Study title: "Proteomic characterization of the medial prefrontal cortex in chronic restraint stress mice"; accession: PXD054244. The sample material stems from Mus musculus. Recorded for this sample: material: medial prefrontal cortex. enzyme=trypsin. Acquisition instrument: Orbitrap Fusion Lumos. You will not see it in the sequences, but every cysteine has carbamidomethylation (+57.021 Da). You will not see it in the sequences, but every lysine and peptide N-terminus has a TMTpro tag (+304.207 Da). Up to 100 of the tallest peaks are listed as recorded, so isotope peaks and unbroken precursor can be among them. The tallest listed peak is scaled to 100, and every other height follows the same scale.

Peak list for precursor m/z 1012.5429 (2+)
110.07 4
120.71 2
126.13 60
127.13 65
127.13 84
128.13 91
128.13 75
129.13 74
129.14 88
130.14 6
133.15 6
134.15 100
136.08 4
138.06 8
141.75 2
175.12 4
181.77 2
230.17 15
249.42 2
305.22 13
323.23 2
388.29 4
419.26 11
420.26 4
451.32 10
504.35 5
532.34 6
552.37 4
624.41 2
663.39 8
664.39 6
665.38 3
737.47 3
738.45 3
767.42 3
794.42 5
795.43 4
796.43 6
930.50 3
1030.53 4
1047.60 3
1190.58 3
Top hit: NIMMYACVNATK
Certainty: 99%
Modified residues: only the fixed ones | Calculated monoisotopic mass: 2023.0550 Da | Intensity explained: 90% | Protein: DmX-like protein 2 (Dmxl2, Q8BPN8) | Protein positions: 561-572 | Protein's organism: Mus musculus
Matched peaks:
126.13	reporter ion
127.13	reporter ion
127.13	reporter ion
128.13	reporter ion
128.13	reporter ion
129.13	reporter ion
129.14	reporter ion
130.14	reporter ion
133.15	reporter ion
134.15	reporter ion
136.08	Imm-Y
305.22	tag ion
419.26	b1
420.26	b1 isotope
451.32	y1
504.35	a2
532.34	b2
552.37	y2
663.39	b3
664.39	b3 isotope
665.38	b3 2nd isotope
794.42	b4